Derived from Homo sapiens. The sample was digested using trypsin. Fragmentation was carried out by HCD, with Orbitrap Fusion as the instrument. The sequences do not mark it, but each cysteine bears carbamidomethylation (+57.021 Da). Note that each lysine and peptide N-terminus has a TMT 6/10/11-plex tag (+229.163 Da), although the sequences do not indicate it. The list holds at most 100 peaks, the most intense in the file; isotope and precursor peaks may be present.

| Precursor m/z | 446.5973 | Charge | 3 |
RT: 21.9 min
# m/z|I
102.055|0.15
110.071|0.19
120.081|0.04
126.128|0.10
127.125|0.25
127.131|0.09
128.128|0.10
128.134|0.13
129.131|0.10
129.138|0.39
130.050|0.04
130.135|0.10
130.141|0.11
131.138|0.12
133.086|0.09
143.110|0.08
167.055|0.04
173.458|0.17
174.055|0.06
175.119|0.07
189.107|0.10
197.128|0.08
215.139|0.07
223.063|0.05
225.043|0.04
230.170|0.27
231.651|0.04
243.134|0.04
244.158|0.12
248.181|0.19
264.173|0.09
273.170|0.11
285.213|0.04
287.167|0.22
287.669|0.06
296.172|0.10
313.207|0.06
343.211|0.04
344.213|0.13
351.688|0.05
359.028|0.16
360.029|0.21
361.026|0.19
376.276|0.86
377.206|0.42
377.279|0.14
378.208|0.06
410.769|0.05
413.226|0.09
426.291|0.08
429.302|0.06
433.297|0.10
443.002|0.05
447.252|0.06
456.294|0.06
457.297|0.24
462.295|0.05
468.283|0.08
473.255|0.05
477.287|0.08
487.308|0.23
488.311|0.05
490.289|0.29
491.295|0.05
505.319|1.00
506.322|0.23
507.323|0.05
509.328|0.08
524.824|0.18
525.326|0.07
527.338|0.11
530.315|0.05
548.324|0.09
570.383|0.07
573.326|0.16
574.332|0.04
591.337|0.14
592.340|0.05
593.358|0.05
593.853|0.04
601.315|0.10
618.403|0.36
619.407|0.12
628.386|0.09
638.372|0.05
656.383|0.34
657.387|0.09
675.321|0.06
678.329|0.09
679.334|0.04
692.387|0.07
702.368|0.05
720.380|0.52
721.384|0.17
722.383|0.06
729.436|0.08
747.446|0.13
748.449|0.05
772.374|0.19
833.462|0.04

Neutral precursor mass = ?
By the relation M = (m/z − 1.00728) × 3, M is 1336.770 Da.

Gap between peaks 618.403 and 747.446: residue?
They sit 129.043 apart, and that matches glutamate (E) (residue mass 129.043).

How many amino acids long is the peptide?
Peptide length = 7 residues.

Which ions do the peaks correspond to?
[(376.276, "y1 +K"), (505.319, "y2 +E"), (618.403, "y3 +L"), (747.446, "y4 +E"), (377.206, "b1 +M[Oxidation]"), (490.289, "b2 +L"), (591.337, "b3 +T"), (720.380, "b4 +E"), (833.462, "b5 +L"), (487.308, "y2-H2O"), (244.158, "y2-H2O^2+"), (729.436, "y4-H2O"), (426.291, "b2-CH4SO"), (527.338, "b3-CH4SO"), (573.326, "b3-H2O"), (656.383, "b4-CH4SO"), (702.368, "b4-H2O"), (462.295, "a2"), (692.387, "a4"), (197.128, "internal LT-H2O"), (215.139, "internal LT"), (243.134, "internal EL"), (102.055, "immonium E"), (230.170, "tag ion"), (126.128, "tag reporter"), (127.125, "tag reporter"), (127.131, "tag reporter"), (128.128, "tag reporter"), (128.134, "tag reporter"), (129.131, "tag reporter"), (129.138, "tag reporter"), (130.135, "tag reporter"), (130.141, "tag reporter"), (131.138, "tag reporter"), (377.279, "y1 M+1"), (378.208, "b1 M+1"), (488.311, "y2-H2O M+1"), (491.295, "b2 M+1"), (506.322, "y2 M+1"), (507.323, "y2 M+2"), (574.332, "b3-H2O M+1"), (592.340, "b3 M+1"), (619.407, "y3 M+1"), (657.387, "b4-CH4SO M+1"), (721.384, "b4 M+1"), (722.383, "b4 M+2"), (748.449, "y4 M+1")]

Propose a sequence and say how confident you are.
M[Oxidation]LTELEK [99%]

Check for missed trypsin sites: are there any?
No missed cleavages.

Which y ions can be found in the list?
y1, y2, y3 and y4.